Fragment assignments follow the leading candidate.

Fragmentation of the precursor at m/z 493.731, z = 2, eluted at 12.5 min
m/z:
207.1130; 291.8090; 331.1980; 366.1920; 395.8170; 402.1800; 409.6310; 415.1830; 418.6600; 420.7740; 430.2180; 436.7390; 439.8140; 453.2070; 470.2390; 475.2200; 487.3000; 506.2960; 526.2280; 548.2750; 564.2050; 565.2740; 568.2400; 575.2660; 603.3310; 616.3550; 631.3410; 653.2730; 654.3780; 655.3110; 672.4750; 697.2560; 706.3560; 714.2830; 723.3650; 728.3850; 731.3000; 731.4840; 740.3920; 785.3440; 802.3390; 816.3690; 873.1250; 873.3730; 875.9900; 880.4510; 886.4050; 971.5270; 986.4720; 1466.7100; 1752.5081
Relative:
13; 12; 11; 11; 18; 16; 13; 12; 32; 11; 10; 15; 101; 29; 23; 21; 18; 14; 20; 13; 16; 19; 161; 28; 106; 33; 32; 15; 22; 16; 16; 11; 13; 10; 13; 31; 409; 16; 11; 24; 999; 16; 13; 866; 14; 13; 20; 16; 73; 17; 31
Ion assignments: y3 at 453.2070 | y4 at 568.2400 | y5 at 731.3000 | y6 at 802.3390 | y7 at 873.3730 | y5-NH3 at 714.2830
Matches:
1. IAAYDYDR (confident)
PTMs: none | Molecular formula: C44H63N11O15 | Matched intensity: 71% | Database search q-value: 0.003 | Measured neutral mass: 985.447 Da | Order not fixed by the main ion series: Y6-R8

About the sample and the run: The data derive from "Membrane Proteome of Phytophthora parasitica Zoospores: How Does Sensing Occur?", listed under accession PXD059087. Taxonomy: Phytophthora nicotianae. Conditions of this sample: material: zoospore cell body membrane fraction; time: zoospore stage; medium: V8 liquid medium, then 2% water agar for 7 days, zoospores released in water; extract: membrane-enriched (Mem-PER), SDS-PAGE gel band in-gel tryptic digest. enzyme=trypsin. Instrument for these spectra: timsTOF Pro.